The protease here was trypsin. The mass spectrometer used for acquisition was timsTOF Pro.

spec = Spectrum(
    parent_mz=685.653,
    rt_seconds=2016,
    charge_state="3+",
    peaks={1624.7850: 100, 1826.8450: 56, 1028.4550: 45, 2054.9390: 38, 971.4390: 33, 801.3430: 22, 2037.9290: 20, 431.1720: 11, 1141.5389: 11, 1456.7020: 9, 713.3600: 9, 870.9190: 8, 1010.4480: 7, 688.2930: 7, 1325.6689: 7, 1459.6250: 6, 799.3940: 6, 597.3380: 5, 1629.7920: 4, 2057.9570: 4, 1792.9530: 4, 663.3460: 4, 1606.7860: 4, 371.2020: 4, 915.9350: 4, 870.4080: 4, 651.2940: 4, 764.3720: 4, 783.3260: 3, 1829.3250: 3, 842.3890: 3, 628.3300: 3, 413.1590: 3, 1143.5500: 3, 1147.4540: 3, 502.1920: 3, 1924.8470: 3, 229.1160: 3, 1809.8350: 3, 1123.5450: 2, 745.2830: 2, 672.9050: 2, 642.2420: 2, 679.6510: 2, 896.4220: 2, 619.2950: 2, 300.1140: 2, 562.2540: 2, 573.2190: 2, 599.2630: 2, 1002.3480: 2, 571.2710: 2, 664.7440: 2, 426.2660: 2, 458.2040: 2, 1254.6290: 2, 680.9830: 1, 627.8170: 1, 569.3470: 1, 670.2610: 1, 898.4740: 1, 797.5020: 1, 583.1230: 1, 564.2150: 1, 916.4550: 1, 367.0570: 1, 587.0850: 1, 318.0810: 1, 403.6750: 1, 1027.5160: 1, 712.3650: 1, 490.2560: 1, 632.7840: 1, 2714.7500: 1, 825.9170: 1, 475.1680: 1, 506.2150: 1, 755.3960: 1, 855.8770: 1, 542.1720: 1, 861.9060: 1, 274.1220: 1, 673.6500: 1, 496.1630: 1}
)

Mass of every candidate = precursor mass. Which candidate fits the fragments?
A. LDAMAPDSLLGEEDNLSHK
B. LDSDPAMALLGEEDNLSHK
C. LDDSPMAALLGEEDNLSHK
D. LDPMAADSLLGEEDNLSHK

B, i.e. LDSDPAMALLGEEDNLSHK.

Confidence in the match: almost certain, 99%
Identified fragments:
b2: 229.1160
internal AMA: 274.1220
y3: 371.2020
b4-H2O: 413.1590
b4: 431.1720
y9-NH3^2+: 506.2150
y10^2+: 571.2710
internal PAMALL: 597.3380
b6: 599.2630
y11-NH3^2+: 619.2950
y11^2+: 627.8170
y12^2+: 663.3460
parent-H2O^3+: 679.6510
y6: 713.3600
y14^2+: 764.3720
b8-H2O: 783.3260
b8: 801.3430
y7: 842.3890
y16-NH3^2+: 861.9060
y16^2+: 870.4080
b9-H2O: 896.4220
y8: 971.4390
y9-H2O: 1010.4480
b10: 1027.5160
y9: 1028.4550
y10-H2O: 1123.5450
y10: 1141.5389
y11: 1254.6290
y12: 1325.6689
y13: 1456.7020
y15-H2O: 1606.7860
y15: 1624.7850
y17-NH3: 1809.8350
y17: 1826.8450
y18-NH3: 1924.8470